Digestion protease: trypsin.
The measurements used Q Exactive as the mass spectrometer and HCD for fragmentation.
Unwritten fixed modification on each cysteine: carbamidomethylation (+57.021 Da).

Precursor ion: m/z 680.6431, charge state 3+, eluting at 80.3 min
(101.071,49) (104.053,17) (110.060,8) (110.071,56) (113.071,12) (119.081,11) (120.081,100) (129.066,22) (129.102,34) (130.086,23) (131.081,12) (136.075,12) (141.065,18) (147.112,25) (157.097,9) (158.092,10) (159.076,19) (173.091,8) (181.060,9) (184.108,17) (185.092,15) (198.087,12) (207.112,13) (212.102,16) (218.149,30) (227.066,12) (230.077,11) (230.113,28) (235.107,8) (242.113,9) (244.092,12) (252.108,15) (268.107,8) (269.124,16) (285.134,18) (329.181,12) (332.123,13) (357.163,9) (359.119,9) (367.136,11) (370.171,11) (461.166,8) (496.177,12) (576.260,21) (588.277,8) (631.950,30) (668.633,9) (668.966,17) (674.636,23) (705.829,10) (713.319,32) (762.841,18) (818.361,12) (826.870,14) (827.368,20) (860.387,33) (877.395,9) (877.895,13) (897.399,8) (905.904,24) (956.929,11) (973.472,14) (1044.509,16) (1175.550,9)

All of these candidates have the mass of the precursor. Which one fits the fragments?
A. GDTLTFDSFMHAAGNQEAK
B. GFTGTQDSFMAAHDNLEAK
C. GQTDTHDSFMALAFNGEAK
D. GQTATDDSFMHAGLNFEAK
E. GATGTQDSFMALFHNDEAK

GATGTQDSFMALFHNDEAK, choice E. Matched b and y ions per candidate: 3 for A, 2 for B, 3 for C, 3 for D and 16 for E.

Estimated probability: 99%
Annotation: a2 = 101.071; immonium M = 104.053; immonium H = 110.071; immonium F = 120.081; b2 = 129.066; y1-H2O = 129.102; y1-NH3 = 130.086; internal-TG-CO = 131.081; internal-TG-H2O = 141.065; y1 = 147.112; internal-TG = 159.076; internal-AT = 173.091; internal-SF-CO = 207.112; b3-H2O = 212.102; y2 = 218.149; internal-ND = 230.077; b3 = 230.113; internal-SF = 235.107; internal-QD = 244.092; internal-HN = 252.108; b4-H2O = 269.124; internal-FH = 285.134; y3-H2O = 329.181; y6++ = 357.163; internal-NDE = 359.119; internal-HND = 367.136; b5-H2O = 370.171; internal-HNDE = 496.177; y5 = 576.260; y10++ = 588.277; parent-H2O+++ = 674.636; y6 = 713.319; y13++ = 762.841; y14-NH3++ = 818.361; y14++ = 826.870; y14++ 13C = 827.368; y7 = 860.387; y15++ = 877.395; y15++ 13C = 877.895; y16-NH3++ = 897.399; y16++ = 905.904; y8 = 973.472; y9 = 1044.509; y10 = 1175.550